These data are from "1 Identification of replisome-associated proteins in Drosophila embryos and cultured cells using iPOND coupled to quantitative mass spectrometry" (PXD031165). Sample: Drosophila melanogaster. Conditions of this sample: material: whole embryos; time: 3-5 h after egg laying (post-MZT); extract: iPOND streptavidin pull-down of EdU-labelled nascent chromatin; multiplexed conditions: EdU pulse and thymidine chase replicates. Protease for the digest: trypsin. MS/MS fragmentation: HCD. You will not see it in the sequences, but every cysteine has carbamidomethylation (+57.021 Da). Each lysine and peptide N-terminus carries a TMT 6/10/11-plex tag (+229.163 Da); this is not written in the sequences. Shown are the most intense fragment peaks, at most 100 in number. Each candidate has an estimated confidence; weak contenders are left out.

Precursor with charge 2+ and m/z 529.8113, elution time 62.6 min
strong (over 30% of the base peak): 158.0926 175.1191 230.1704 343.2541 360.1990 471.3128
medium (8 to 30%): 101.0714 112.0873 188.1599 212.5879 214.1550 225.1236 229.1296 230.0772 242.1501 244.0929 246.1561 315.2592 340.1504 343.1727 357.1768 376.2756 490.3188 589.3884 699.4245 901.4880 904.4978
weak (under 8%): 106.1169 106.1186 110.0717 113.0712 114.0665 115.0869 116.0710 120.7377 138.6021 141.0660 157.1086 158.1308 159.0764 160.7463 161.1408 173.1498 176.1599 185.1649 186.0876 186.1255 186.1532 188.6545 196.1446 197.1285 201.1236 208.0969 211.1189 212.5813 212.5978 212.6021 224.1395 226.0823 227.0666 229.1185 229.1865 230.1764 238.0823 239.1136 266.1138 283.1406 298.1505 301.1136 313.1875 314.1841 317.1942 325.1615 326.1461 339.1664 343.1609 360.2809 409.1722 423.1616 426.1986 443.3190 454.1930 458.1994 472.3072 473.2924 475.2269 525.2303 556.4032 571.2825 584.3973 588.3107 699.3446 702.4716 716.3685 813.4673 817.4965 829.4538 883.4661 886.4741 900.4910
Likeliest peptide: LQLDNAR (70%) / LQDLNAR (5%)
These differ by one swap of neighbours.
Precursor neutral mass: 1057.608 Da
Fragment matches under the best match: 175.1191 is y1, 246.1561 is y2, 360.1990 is y3, 475.2269 is y4, 588.3107 is y5, 716.3685 is y6, 343.2541 is b1, 471.3128 is b2, 584.3973 is b3, 699.4245 is b4, 813.4673 is b5, 157.1086 is y1-18, 158.0926 is y1-17, 229.1296 is y2-17, 343.1727 is y3-17, 458.1994 is y4-17, 571.2825 is y5-17, 699.3446 is y6-17, 315.2592 is a1, 443.3190 is a2, 556.4032 is a3, 301.1136 is internal DNA, 343.1609 is internal LDN, 357.1768 is internal QLD, 101.0714 is imm Q, 112.0873 is imm R-17, 230.1704 is cleaved tag